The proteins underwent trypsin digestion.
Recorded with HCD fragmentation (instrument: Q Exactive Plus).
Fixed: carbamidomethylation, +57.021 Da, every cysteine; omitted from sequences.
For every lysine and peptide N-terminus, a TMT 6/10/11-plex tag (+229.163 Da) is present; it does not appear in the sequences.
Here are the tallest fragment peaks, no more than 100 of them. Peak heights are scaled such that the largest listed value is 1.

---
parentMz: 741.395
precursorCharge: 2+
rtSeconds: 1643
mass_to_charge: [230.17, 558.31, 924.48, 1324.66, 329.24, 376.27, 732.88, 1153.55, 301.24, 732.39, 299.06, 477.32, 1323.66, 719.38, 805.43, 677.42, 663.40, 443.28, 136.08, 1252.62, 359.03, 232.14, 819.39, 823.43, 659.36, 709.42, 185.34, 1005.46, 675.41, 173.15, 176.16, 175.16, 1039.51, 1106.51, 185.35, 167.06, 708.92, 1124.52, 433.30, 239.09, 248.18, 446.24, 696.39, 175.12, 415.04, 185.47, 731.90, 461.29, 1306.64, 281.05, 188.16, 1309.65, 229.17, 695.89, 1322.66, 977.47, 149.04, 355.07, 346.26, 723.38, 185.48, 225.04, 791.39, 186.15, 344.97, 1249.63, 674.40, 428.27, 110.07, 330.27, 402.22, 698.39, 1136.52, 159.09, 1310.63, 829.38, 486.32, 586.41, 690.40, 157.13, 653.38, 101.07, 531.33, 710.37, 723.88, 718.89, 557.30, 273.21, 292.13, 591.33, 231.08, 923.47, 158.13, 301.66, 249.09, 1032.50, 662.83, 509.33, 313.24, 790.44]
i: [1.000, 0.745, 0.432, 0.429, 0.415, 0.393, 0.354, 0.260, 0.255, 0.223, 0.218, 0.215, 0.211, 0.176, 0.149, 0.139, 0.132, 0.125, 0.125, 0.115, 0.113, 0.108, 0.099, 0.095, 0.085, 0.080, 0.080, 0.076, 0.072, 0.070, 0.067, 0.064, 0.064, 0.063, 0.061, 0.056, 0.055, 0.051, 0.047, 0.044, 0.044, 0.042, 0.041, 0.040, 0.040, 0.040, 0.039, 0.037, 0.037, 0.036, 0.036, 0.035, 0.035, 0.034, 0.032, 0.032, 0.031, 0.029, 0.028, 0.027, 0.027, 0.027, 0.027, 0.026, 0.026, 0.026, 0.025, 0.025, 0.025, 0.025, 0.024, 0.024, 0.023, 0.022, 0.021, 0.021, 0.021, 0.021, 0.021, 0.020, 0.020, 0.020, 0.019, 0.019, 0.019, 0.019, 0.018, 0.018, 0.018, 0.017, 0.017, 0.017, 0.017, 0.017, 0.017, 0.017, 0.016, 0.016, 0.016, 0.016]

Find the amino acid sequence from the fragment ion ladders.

Precursor record: m/z 741.395 | charge 2+ | neutral mass 1480.775 Da.

From the C-terminus, the y series, with water plus one proton (19.018) as its origin:
y1 376.27: +357.25 = K(+229.16)
y2 477.32: +101.05 = T
y3 663.40: +186.08 = W
y4 823.43: +160.03 = C(+57.02)
y5 924.48: +101.05 = T
y6 1039.51: +115.03 = D
y7 1153.55: +114.04 = N
Gap from the last y ion to MH+: 328.23 = V with the terminal +229.16

Start at 1.007 (a proton) and follow the b series from the N-terminus:
b1 329.24: +328.23 = V with the terminal +229.16
b2 443.28: +114.04 = N
b3 558.31: +115.03 = D
b4 659.36: +101.05 = T
b5 819.39: +160.03 = C(+57.02)
b6 1005.46: +186.07 = W
b7 1106.51: +101.05 = T
Final b -> MH+ less water: 357.26 = K(+229.16)

The matched peptide is VNDTCWTK, calculated mass 1480.775 Da.

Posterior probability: 0.99
Annotation: y1+ +K = 376.27; y2+ +T = 477.32; y3+ +W = 663.40; y4+ +C = 823.43; y5+ +T = 924.48; y6+ +D = 1039.51; y7+ +N = 1153.55; b1+ +V = 329.24; b2+ +N = 443.28; b3+ +D = 558.31; b4+ +T = 659.36; b5+ +C = 819.39; b6+ +W = 1005.46; b7+ +T = 1106.51; y4-H2O+ = 805.43; y7-NH3+ = 1136.52; a1+ = 301.24; a5+ = 791.39; a6+ = 977.47; prec-H2O++ = 732.39; prec-NH3++ = 732.88; imm W = 159.09; cleaved tag = 230.17